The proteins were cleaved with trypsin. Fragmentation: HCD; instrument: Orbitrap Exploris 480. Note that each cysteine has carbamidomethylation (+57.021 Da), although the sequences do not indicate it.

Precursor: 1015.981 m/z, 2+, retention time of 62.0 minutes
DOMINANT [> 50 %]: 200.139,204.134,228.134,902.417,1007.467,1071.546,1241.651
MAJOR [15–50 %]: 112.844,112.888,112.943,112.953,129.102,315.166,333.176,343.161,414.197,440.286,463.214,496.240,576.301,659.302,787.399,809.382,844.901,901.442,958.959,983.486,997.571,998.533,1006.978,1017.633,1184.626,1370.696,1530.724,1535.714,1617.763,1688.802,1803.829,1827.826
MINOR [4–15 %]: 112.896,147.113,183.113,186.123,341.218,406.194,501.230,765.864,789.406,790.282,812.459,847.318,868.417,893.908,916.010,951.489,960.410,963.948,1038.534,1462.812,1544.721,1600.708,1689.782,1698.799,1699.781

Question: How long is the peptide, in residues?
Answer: Length: 18 residues.

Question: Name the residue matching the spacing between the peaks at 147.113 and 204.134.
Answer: Observed 57.021, residue mass 57.021, matched to glycine (G).

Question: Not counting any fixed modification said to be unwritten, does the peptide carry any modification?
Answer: Modifications to report: none.

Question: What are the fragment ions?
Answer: 147.11 is y1, 204.13 is y2, 333.18 is y3, 496.24 is y4, 659.30 is y5, 787.40 is y6, 901.44 is y7, 1071.55 is y9, 1184.63 is y10, 1241.65 is y11, 1370.70 is y12, 1530.72 is y13, 765.86 is y13(2+), 1617.76 is y14, 809.38 is y14(2+), 1688.80 is y15, 844.90 is y15(2+), 1803.83 is y16, 902.42 is y16(2+), 958.96 is y17(2+), 228.13 is b2, 343.16 is b3, 414.20 is b4, 501.23 is b5, 847.32 is b8, 960.41 is b9, 1535.71 is b14, 1827.83 is b16, 129.10 is y1-H2O, 186.12 is y2-H2O, 893.91 is y16-NH3(2+), 200.14 is a2, 315.17 is a3, 1006.98 is parent-H2O(2+), 1007.47 is parent-NH3(2+), 341.22 is internal GLGL

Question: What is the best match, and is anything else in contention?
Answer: NIDASCEGLGLNKYYEGK - near certain, 99%

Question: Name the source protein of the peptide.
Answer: Outer membrane protein transport protein, Ompp1/FadL/TodX family (HMPREF2531_05648, A0A139KLG5, Bacteroides intestinalis), residues 77 to 94; number of other genes with the same peptide: 4.

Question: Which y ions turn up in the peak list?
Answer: y1, y2, y3, y4, y5, y6, y7, y9, y10, y11, y12, y13, y14, y15, y16 and y17.

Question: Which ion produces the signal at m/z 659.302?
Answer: For m/z 659.302, the assignment is y5: the last 5 residues (YYEGK), charge 1+.

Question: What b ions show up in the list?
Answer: b2, b3, b4, b5, b8, b9, b14 and b16.